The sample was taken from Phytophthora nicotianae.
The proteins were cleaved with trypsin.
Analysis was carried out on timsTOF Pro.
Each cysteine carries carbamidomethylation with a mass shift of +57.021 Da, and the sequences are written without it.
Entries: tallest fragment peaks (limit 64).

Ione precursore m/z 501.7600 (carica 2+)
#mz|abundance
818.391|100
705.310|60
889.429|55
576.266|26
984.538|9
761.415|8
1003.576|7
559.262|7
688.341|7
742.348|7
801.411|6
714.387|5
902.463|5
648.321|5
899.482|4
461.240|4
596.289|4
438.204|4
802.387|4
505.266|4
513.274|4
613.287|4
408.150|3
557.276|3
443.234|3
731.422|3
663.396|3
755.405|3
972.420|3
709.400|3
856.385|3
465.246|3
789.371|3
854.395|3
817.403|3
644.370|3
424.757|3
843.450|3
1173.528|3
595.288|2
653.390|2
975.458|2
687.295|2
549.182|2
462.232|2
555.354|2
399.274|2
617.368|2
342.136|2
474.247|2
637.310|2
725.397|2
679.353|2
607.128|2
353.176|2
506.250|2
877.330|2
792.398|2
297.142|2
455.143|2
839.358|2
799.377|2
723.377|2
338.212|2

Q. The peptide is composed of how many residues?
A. It has 9 residues.

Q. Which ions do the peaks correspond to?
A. y4 461.24; y5 576.27; y6 705.31; y7 818.39; y8 889.43; b7 799.38; y6-H2O 687.30

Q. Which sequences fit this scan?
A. LALEDEQGK
Chance of being right: 99%
Could also be: -

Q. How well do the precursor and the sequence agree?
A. That is an error of +2.5 ppm, since the calculated m/z is 501.7587.